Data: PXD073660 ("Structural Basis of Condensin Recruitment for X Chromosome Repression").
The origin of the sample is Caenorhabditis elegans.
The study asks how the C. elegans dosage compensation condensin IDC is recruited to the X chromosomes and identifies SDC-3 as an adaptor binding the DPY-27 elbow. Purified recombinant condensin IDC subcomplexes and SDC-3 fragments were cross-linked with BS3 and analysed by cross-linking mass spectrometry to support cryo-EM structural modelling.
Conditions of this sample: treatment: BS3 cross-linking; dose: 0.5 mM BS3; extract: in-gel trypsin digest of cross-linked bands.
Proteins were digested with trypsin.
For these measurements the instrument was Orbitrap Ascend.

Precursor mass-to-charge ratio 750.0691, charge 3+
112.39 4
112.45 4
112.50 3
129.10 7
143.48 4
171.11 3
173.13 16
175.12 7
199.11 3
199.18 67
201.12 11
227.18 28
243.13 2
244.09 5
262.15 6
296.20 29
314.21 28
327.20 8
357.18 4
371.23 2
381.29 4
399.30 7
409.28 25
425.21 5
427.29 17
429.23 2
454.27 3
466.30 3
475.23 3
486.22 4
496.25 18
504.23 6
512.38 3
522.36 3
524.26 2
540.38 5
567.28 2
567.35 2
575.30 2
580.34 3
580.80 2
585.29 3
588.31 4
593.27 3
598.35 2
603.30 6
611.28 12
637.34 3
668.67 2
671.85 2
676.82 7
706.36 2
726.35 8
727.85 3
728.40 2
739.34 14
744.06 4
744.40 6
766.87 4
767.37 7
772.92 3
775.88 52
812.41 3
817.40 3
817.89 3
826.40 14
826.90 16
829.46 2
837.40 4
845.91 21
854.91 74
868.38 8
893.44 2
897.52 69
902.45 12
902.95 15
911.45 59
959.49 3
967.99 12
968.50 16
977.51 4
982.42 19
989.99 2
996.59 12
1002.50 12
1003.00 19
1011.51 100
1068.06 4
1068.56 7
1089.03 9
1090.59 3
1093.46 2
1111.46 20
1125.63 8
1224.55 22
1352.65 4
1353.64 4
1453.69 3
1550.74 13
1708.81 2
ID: IISILGTPTKLENEQDAYSR (confidence 99%)
Mods: none
Matched intensity: 81%
Cleavages seen: 19 of 19
Protein: Condensin complex subunit 1 (dpy-28, Q9U2M1)
Precursor neutral mass: 2247.185 Da
Peaks accounted for:
- 1011.51: y(18)++
- 854.91: y(15)++
- 199.18: a(2)+
- 911.45: y(16)++
- 775.88: y(13)++
- 296.20: b(3)-H2O+
- 227.18: b(2)+
- 314.21: b(3)+
- 409.28: b(4)-H2O+
- 1224.55: y(10)+
- 845.91: y(15)-H2O++
- 1111.46: y(9)+
- 982.42: y(8)+
- 1003.00: y(18)-NH3++
- 496.25: y(4)+
- 427.29: b(4)+
- 173.13: IS-CO internal
- 968.50: y(17)++ iso1
- 826.90: y(14)++ iso1
- 902.95: y(16)-NH3++
- 739.34: y(6)+
- 826.40: y(14)++
- 1550.74: y(13)+
- 967.99: y(17)++
- 1002.50: y(18)-H2O++
- 611.28: y(5)+
- 902.45: y(16)-H2O++
- 201.12: IS internal
- 327.20: PTK internal
- 868.38: y(7)+
- 399.30: a(4)+
- 676.82: y(11)++
- 767.37: y(13)-NH3++
- 175.12: y(1)+
- 1068.56: y(19)++ iso1
- 744.40: p-NH3+++
- 262.15: y(2)+
- 540.38: b(5)+
- 425.21: y(3)+
- 244.09: EN internal
- 1068.06: y(19)++
- 744.06: p-H2O+++
- 486.22: LENE internal
- 357.18: LEN internal
- 1353.64: y(11)+ iso1
- 766.87: y(13)-H2O++
- 1352.65: y(11)+
- 512.38: a(5)+
- 522.36: b(5)-H2O+
- 817.89: y(14)-NH3++
- 593.27: y(5)-H2O+
- 1453.69: y(12)+
- 171.11: LG internal
- 199.11: TP internal
- 817.40: y(14)-H2O++
- 243.13: LE internal
- 371.23: KLE internal
- 1708.81: y(15)+
- 1093.46: y(9)-H2O+